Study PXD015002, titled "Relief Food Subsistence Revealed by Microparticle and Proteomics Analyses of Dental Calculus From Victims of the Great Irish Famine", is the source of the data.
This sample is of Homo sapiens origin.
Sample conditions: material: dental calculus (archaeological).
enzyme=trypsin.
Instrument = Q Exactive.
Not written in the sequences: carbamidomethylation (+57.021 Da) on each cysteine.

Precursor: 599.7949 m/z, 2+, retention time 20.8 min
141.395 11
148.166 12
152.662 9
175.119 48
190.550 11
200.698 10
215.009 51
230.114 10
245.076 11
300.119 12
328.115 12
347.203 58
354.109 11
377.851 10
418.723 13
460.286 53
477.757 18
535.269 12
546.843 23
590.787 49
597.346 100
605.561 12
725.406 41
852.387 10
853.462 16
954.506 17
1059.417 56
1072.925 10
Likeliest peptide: EN(deam)TQQHITAR
Reliability: near certain, 99%
PTMs: deamidation on N2
Elemental formula: C48H79N17O19
Calculated monoisotopic mass: 1197.5738 Da
Share of listed intensity explained: 66%
Bond coverage: 8 of 9
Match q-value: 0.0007
Neutral mass: 1197.575 Da
Residues the ladder does not order: T8-A9
Explained peaks:
175.119: y1
347.203: y3
460.286: y4
597.346: y5
725.406: y6
853.462: y7
954.506: y8
477.757: y8^2
535.269: y9^2
245.076: b2
852.387: b7
418.723: y7-NH3^2
328.115: b3-H2O
590.787: precursor-H2O^2
230.114: TQ internal